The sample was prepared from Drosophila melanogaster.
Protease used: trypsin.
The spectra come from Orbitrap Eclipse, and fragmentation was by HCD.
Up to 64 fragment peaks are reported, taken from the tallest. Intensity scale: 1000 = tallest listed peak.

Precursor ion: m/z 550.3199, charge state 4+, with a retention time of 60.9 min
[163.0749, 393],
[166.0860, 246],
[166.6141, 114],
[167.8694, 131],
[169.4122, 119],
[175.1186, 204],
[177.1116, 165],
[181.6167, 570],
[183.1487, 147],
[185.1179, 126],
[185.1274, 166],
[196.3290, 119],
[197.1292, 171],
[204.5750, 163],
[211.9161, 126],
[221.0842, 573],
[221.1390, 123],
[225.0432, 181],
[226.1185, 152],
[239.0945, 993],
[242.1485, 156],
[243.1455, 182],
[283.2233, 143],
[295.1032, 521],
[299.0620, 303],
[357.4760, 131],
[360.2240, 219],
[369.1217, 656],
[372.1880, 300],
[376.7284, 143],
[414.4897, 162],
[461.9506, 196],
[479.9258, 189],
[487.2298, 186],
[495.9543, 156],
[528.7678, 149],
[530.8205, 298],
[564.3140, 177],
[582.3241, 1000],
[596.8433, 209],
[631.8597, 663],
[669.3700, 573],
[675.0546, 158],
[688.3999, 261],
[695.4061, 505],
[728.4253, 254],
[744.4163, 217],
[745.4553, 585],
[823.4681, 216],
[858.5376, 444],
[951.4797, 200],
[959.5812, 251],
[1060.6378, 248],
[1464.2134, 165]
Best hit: NKEPLIQIAMTTLGSKIVNK [very high]
Chemical formula: C97H172N26O29S
Monoisotopic mass: 2197.2504 Da
Precursor mass error: +0.0 ppm
Explained intensity: 38%
Cleavages seen: 11 of 19
Residues whose order the peaks leave open: N1-K2, P4-L5, A9-M10, G14-I17, V18-K20
Marked peaks:
[163.0749, 393] [none],
[166.0860, 246] [none],
[166.6141, 114] [none],
[167.8694, 131] [none],
[169.4122, 119] [none],
[175.1186, 204] [none],
[177.1116, 165] [none],
[181.6167, 570] [none],
[183.1487, 147] [none],
[185.1179, 126] [none],
[185.1274, 166] [none],
[196.3290, 119] [none],
[197.1292, 171] [none],
[204.5750, 163] [none],
[211.9161, 126] [none],
[221.0842, 573] [none],
[221.1390, 123] [none],
[225.0432, 181] [none],
[226.1185, 152] [b2-NH3],
[239.0945, 993] [none],
[242.1485, 156] [none],
[243.1455, 182] [b2],
[283.2233, 143] [none],
[295.1032, 521] [none],
[299.0620, 303] [none],
[357.4760, 131] [none],
[360.2240, 219] [y3],
[369.1217, 656] [none],
[372.1880, 300] [b3],
[376.7284, 143] [none],
[414.4897, 162] [none],
[461.9506, 196] [none],
[479.9258, 189] [none],
[487.2298, 186] [none],
[495.9543, 156] [none],
[528.7678, 149] [none],
[530.8205, 298] [y10^2+],
[564.3140, 177] [b5-H2O],
[582.3241, 1000] [b5],
[596.8433, 209] [none],
[631.8597, 663] [y12^2+],
[669.3700, 573] [none],
[675.0546, 158] [none],
[688.3999, 261] [y13^2+],
[695.4061, 505] [b6],
[728.4253, 254] [y7-NH3],
[744.4163, 217] [none],
[745.4553, 585] [y7],
[823.4681, 216] [b7],
[858.5376, 444] [y8],
[951.4797, 200] [none],
[959.5812, 251] [y9],
[1060.6378, 248] [y10],
[1464.2134, 165] [none]